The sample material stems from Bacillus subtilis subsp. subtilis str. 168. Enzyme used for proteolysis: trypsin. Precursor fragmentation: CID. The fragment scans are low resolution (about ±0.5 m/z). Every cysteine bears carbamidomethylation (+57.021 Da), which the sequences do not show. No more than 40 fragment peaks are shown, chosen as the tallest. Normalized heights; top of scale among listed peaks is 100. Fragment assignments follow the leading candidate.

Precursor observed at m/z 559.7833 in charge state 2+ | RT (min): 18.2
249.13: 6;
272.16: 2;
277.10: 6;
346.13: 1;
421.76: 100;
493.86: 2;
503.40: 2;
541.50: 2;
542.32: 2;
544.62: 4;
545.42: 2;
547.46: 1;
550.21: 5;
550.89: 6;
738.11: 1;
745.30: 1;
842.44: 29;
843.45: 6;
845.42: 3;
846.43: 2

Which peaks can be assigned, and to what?
842.44 -> y9, 421.76 -> y9^2+, 277.10 -> b2, 493.86 -> b9^2+, 272.16 -> y3-NH3, 249.13 -> a2, 550.89 -> p-H2O^2+, 843.45 -> y9 iso1

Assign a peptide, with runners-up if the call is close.
1) IYPGENVGRGG, probability 99%

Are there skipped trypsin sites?
Yes: after R9 (1 in all).

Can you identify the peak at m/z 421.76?
m/z 421.76 is assigned as y9^2+, that is, the last 9 residues (PGENVGRGG), charge 2+.